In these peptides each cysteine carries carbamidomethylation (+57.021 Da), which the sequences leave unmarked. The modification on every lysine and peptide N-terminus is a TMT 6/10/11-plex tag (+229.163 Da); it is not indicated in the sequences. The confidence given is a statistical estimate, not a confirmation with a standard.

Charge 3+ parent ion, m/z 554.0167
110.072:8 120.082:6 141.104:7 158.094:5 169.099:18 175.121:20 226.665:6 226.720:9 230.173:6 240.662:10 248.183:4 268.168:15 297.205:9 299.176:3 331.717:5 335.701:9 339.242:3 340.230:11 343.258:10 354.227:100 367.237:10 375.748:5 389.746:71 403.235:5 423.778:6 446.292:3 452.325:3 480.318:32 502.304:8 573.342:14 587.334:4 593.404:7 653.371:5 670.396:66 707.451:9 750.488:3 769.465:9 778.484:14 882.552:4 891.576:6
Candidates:
  LHLNALVPAVVER | 99%
Mods: only the fixed ones
Monoisotopic mass: 1659.0035 Da
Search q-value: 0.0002
Observed mass: 1659.028 Da
Ions assigned:
  110.07 imm(H)
  141.10 PA-CO internal
  158.09 y1-NH3
  169.10 PA internal
  175.12 y1
  230.17 tag ion
  240.66 b2 2+
  268.17 VPA internal
  297.21 b3 2+
  299.18 LNA internal
  335.70 y6 2+
  343.26 b1
  354.23 b4 2+
  367.24 VPAV internal
  389.75 b5 2+
  403.24 y3
  446.29 b6 2+
  452.33 a2
  480.32 b2
  502.30 y4
  573.34 y5
  593.40 b3
  653.37 y6-NH3
  670.40 y6
  707.45 b4
  750.49 a5
  769.47 y7
  778.48 b5
  882.55 y8
  891.58 b6

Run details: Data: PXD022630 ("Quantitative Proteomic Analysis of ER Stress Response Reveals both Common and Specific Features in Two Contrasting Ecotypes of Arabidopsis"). Species sampled: Arabidopsis thaliana. The study compares the proteome response to endoplasmic reticulum stress, induced by tunicamycin, in seedlings of two Arabidopsis ecotypes (Col and Ler) differing in stress sensitivity, with a bzip28 bzip60 double mutant in the Col background as a further control. Untreated and treated seedlings were analysed in three biological replicates using TMT isobaric labelling, so each run holds a mix of conditions. Enzymatic digestion was performed using trypsin. For these measurements the instrument was Q Exactive and fragmentation was done by HCD.